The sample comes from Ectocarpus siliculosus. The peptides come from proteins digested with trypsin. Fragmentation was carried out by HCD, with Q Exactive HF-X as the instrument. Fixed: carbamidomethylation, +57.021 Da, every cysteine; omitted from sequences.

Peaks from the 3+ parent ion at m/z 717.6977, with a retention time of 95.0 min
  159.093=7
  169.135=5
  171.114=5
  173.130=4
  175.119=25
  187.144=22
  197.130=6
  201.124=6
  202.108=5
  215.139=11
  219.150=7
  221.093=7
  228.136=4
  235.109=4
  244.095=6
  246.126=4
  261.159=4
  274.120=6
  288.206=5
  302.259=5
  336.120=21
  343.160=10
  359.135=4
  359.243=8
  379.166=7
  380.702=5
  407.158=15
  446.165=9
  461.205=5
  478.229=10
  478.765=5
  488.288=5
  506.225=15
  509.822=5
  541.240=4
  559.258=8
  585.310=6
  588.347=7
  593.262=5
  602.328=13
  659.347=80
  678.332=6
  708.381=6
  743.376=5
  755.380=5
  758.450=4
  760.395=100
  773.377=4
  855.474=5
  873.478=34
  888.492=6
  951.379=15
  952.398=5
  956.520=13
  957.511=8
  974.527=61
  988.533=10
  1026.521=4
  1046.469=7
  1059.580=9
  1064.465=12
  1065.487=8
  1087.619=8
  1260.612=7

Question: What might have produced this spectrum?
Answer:
1. YGDAVSWGDLITLTGNEAIR 99%

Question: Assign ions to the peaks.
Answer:
m/z 159.093: immonium W
m/z 171.114: internal-AV
m/z 175.119: y1
m/z 187.144: internal-IT-CO
m/z 197.130: internal-IT-H2O
m/z 215.139: internal-IT
m/z 221.093: b2
m/z 244.095: internal-NE
m/z 246.126: internal-SW-CO
m/z 274.120: internal-SW
m/z 288.206: y2
m/z 336.120: b3
m/z 343.160: internal-GDAV
m/z 359.135: internal-WGD
m/z 359.243: y3
m/z 380.702: y7^2
m/z 407.158: b4
m/z 446.165: internal-SWGD
m/z 478.229: a5
m/z 478.765: y9-H2O^2
m/z 488.288: y4
m/z 506.225: b5
m/z 593.262: b6
m/z 602.328: y5
m/z 659.347: y6
m/z 743.376: y7-NH3
m/z 760.395: y7
m/z 855.474: y8-H2O
m/z 873.478: y8
m/z 951.379: b9
m/z 956.520: y9-H2O
m/z 957.511: y9-NH3
m/z 974.527: y9
m/z 1046.469: b10-H2O
m/z 1064.465: b10
m/z 1087.619: y10